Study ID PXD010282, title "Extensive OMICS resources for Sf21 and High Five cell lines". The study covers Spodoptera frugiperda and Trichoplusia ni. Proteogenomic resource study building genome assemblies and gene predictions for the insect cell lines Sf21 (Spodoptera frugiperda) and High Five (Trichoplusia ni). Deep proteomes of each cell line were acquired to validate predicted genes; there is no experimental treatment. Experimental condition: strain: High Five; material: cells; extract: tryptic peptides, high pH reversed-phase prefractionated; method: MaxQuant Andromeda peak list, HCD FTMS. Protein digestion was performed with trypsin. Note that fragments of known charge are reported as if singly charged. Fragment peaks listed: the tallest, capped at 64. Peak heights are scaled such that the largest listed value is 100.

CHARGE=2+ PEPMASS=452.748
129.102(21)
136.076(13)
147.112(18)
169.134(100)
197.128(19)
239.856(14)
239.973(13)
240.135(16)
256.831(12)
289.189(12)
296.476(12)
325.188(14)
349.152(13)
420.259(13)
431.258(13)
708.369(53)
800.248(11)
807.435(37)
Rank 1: PVNYAAAAK
Match confidence: almost certain
Competing matches: -
Formula: C41H65N11O12
Calculated monoisotopic mass: 903.4814 Da
Cleavages seen: 5 of 8
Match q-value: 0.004
Protein: Neurofilament heavy polypeptide isoform X1 (LOC113491627, A0A7E5V881)
Location: 312-320
Organism: Trichoplusia ni
Measured neutral mass: 903.481 Da
Fragment ions:
129.102(21) <y1-H2O>
136.076(13) <imm(Y)>
147.112(18) <y1>
169.134(100) <a2>
197.128(19) <b2>
239.856(14) <?>
239.973(13) <?>
240.135(16) <?>
256.831(12) <?>
289.189(12) <y3>
296.476(12) <?>
325.188(14) <?>
349.152(13) <int. NYA>
420.259(13) <?>
431.258(13) <y5>
708.369(53) <y7>
800.248(11) <?>
807.435(37) <y8>